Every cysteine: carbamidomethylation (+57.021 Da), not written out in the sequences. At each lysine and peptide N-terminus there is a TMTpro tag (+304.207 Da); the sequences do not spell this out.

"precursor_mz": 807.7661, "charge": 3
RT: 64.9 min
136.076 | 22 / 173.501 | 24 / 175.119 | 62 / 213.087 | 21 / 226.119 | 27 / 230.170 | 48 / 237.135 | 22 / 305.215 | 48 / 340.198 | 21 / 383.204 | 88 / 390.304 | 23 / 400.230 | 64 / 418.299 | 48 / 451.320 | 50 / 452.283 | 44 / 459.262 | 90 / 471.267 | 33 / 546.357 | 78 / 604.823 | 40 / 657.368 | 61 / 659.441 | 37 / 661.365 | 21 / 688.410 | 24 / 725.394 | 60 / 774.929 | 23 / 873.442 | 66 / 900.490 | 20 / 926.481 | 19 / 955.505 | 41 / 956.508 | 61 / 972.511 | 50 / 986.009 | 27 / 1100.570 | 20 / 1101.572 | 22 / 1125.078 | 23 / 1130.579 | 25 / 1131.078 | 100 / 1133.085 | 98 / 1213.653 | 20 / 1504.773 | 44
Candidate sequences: {"FPRPDYQLQVSESVAPGAR": 0.99}
Matched intensity: 58%
Protein: Cadherin-related neuronal receptor c2 (Pcdhac2, Q767H7)
Position in protein: 147-165
Species: Rattus norvegicus
Precursor neutral mass: 2420.276 Da
Order not shown by the fragments: P2-D5, Y6-Q7, S11-E12, P16-A18
Peak annotations:
136.076 | 22 = imm(Y) / 173.501 | 24 = ? / 175.119 | 62 = y1 / 213.087 | 21 = int(PD) / 226.119 | 27 = int(APG) / 230.170 | 48 = ? / 237.135 | 22 = ? / 305.215 | 48 = cleaved tag / 340.198 | 21 = ? / 383.204 | 88 = y4-NH3 / 390.304 | 23 = ? / 400.230 | 64 = y4 / 418.299 | 48 = ? / 451.320 | 50 = ? / 452.283 | 44 = b1 / 459.262 | 90 = b5++ / 471.267 | 33 = y5 / 546.357 | 78 = ? / 604.823 | 40 = b7++ / 657.368 | 61 = y7 / 659.441 | 37 = ? / 661.365 | 21 = b8++ / 688.410 | 24 = b3-NH3 / 725.394 | 60 = b9++ / 774.929 | 23 = b10++ / 873.442 | 66 = y9 / 900.490 | 20 = b5-NH3 / 926.481 | 19 = b13++ / 955.505 | 41 = ? / 956.508 | 61 = ? / 972.511 | 50 = y10 / 986.009 | 27 = ? / 1100.570 | 20 = y11 / 1101.572 | 22 = y11 13C / 1125.078 | 23 = ? / 1130.579 | 25 = ? / 1131.078 | 100 = ? / 1133.085 | 98 = ? / 1213.653 | 20 = y12 / 1504.773 | 44 = y14

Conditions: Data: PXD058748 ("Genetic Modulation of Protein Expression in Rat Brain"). The sample was sourced from Rattus norvegicus. Sample details: material: whole brain. The protease used was trypsin. Precursors were fragmented using HCD; instrument: Orbitrap Fusion.